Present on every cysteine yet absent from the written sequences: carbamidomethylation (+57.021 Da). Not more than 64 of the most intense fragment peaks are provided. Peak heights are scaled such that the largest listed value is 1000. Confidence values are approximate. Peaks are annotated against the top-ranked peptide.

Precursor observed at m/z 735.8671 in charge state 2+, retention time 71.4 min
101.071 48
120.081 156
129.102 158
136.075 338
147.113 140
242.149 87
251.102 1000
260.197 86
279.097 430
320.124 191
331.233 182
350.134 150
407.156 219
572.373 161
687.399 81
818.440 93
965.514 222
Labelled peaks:
ion	m/z
y1 +K	147.113
y2 +L	260.197
y3 +A	331.233
y6 +AGL	572.373
y7 +D	687.399
y8 +M	818.440
y9 +F	965.514
b2 +DY	279.097
b3 +A	350.134
b4 +G	407.156
y1-H2O	129.102
a2	251.102
int(AGL)	242.149
immonium F	120.081
immonium Y	136.075
Possible identities:
  DYAGVFMDAGLALK	0.99
Calculated mass: 1469.7225 Da
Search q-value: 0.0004
Protein: Complement C3 (C3, A0A9L0RG95)
Location: 706-719

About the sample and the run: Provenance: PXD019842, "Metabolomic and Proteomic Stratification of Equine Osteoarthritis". Sample origin: Equus caballus. Conditions of this sample: material: synovial fluid; extract: ProteoMiner depleted. Peptides were generated by digestion with trypsin. Run on Q Exactive.